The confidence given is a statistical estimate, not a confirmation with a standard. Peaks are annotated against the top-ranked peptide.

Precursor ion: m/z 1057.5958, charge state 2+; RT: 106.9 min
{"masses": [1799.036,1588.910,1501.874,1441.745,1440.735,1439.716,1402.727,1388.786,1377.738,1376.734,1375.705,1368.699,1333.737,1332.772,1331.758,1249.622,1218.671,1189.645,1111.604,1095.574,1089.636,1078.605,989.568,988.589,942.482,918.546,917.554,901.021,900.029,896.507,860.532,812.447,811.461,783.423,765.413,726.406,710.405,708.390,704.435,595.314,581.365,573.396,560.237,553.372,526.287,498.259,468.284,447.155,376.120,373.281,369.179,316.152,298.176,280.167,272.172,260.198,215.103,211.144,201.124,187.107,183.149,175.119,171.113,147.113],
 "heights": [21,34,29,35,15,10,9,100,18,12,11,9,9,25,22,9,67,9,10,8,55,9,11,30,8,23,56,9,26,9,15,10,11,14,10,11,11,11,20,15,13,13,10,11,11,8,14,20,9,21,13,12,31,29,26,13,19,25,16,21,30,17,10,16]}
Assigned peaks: 147.11 is y1, 171.11 is int. LG, 183.15 is int. PL-CO, 187.11 is a2, 201.12 is int. VT, 211.14 is int. PL, 215.10 is b2, 260.20 is y2, 280.17 is int. VTP-H2O, 298.18 is int. VTP, 316.15 is b3, 373.28 is y3, 468.28 is int. PLSLG, 526.29 is b5, 573.40 is y5, 581.37 is int. PLSLGI, 595.31 is b6-H2O, 704.44 is y6, 708.39 is b7-H2O, 726.41 is b7, 765.41 is b8-H2O, 783.42 is b8, 860.53 is y8, 896.51 is b9, 900.03 is y18²⁺, 917.55 is y9, 988.59 is y10, 1089.64 is y11, 1218.67 is y12, 1331.76 is y13, 1332.77 is y13+i, 1388.79 is y14, 1501.87 is y15, 1588.91 is y16, 1799.04 is y18
Proposed peptides:
1. DVTPLSLGIETAGGVMTVLIK (0.99)
Mods: none | Chemical formula: C94H164N22O30S | Calculated monoisotopic mass: 2113.1704 Da | Mass error: +3.1 ppm | Cleavages seen: 16 of 20 | Protein: Heat shock cognate 71 kDa protein (HSPA8, P11142) | Residues: 395-415 | Species: Homo sapiens | Observed mass: 2113.177 Da

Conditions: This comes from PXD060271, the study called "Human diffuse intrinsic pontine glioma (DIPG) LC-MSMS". The sample was taken from Homo sapiens. The sample: material: cells; extract: anti-Flag immunoprecipitation. The proteins were cleaved with trypsin. Instrument: Q Exactive HF (fragmentation by HCD).